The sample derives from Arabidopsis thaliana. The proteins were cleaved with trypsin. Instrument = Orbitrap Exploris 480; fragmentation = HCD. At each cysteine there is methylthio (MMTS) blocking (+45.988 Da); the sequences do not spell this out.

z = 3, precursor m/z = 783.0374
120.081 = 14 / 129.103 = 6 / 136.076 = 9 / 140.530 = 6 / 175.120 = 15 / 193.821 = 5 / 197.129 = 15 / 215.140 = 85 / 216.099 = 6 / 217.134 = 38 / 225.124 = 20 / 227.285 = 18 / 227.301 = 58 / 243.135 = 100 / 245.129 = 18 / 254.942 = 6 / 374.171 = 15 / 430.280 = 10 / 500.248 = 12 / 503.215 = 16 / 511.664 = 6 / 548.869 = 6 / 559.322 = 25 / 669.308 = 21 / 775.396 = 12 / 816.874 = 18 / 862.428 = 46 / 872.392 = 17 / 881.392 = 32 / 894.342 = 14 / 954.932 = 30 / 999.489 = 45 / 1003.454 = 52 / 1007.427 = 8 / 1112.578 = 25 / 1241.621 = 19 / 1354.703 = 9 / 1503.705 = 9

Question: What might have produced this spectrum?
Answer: ELVPFEECLELHSTDEGVVR - 99%

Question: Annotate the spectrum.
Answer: 120.08 [imm. F], 175.12 [y(1)], 197.13 [internal-VP], 215.14 [a(2)], 217.13 [internal-PF-CO], 225.12 [b(2)-H2O], 243.14 [b(2)], 245.13 [internal-PF], 374.17 [internal-PFE], 430.28 [y(4)], 500.25 [y(9)^2], 503.22 [internal-PFEE], 559.32 [y(5)], 669.31 [y(17)^3], 775.40 [y(7)], 816.87 [y(14)^2], 862.43 [y(8)], 872.39 [y(15)-H2O^2], 881.39 [y(15)^2], 954.93 [y(16)^2], 999.49 [y(9)], 1003.45 [y(17)^2], 1112.58 [y(10)], 1241.62 [y(11)], 1354.70 [y(12)], 1503.71 [y(13)]